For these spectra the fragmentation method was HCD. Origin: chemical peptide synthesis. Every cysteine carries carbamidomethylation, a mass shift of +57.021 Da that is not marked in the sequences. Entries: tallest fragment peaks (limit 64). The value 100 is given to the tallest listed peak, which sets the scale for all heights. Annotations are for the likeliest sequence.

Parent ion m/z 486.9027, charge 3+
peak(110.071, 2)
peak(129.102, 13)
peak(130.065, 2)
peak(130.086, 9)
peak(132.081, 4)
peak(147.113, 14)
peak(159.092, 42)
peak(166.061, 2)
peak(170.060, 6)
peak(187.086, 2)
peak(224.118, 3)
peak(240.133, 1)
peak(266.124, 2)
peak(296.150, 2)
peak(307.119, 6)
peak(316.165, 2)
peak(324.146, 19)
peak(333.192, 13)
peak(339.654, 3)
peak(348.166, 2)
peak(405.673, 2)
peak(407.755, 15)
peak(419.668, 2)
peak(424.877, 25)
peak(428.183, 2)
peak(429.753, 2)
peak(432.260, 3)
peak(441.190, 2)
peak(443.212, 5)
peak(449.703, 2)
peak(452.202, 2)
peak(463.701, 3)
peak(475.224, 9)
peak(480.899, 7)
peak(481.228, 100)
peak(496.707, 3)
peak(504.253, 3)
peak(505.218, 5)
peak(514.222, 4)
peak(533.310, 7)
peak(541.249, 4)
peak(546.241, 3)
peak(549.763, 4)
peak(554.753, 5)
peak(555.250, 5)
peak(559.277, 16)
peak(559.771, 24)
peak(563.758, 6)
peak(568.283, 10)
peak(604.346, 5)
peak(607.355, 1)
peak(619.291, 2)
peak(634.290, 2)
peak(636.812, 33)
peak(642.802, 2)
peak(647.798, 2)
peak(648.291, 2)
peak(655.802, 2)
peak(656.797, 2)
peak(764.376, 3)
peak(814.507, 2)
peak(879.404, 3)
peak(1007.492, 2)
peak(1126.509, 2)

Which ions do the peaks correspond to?
y1 at 147.11, y2 at 333.19, y3 at 432.26, y4 at 533.31, y5 at 604.35, y6 at 764.38, y7 at 879.40, y8 at 1007.49, y8²⁺ at 504.25, y9²⁺ at 568.28, y10²⁺ at 636.81, y10³⁺ at 424.88, b2 at 324.15, b3 at 452.20, b5²⁺ at 348.17, b6²⁺ at 428.18, b7²⁺ at 463.70, b8²⁺ at 514.22, b9 at 1126.51, b9²⁺ at 563.76, b10²⁺ at 656.80, y1-H2O at 129.10, y1-NH3 at 130.09, y2-NH3 at 316.17, y9-H2O²⁺ at 559.28, y9-NH3²⁺ at 559.77, b5-NH3²⁺ at 339.65, b6-NH3²⁺ at 419.67, b8-H2O²⁺ at 505.22, b9-H2O²⁺ at 554.75, b9-NH3²⁺ at 555.25, b10-H2O²⁺ at 647.80, b10-NH3²⁺ at 648.29, a2 at 296.15, precursor-H2O³⁺ at 480.90, precursor-NH3³⁺ at 481.23, int. HQ at 266.12, Imm-H at 110.07, Imm-W at 159.09

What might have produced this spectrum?
WHQKDCATVWK - 99%